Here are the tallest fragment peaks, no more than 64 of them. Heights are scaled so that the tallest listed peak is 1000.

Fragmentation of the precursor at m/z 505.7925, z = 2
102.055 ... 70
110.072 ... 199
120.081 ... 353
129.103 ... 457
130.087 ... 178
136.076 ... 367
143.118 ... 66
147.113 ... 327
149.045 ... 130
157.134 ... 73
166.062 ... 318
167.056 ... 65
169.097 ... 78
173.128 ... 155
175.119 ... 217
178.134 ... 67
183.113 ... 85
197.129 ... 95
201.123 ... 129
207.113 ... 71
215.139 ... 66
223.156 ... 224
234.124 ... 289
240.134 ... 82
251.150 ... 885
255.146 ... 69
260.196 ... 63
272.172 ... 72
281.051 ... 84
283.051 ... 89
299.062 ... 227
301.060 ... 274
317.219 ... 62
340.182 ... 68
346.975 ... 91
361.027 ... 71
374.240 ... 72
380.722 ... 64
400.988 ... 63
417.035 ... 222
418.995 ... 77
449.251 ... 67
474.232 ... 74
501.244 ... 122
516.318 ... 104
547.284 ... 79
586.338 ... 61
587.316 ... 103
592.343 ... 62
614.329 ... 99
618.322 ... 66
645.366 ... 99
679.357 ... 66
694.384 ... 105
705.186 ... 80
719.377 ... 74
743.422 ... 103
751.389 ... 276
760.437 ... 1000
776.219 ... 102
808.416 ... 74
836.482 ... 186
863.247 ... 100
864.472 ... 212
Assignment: LHPAFANLK
Certainty: 0.99
Modifications: none
Theoretical neutral mass: 1009.5709 Da
Explained intensity: 49%
Backbone bonds with an ion: 6 of 8
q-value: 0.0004
Protein match: Immunogenic protein (VC_0430, Q9KUT5)
Location: 292-300
Observed mass: 1009.570 Da
Order not shown by the fragments: P3-A4, F5-A6
Fragment ions: y1 147.113; y2 260.196; y3 374.240; y5 592.343; y7 760.437; y7++ 380.722; y8++ 449.251; b2 251.150; b7 751.389; b8 864.472; y1-H2O 129.103; y1-NH3 130.087; a2 223.156; a8 836.482; internal-PA 169.097; internal-PAFAN 501.244; internal-PAFANL 614.329; H immonium 110.072; F immonium 120.081

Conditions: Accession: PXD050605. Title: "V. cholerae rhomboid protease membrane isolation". Sample: Vibrio cholerae O1 biovar El Tor str. N16961. Cleaved with trypsin. Analysis was carried out on Orbitrap Fusion Lumos.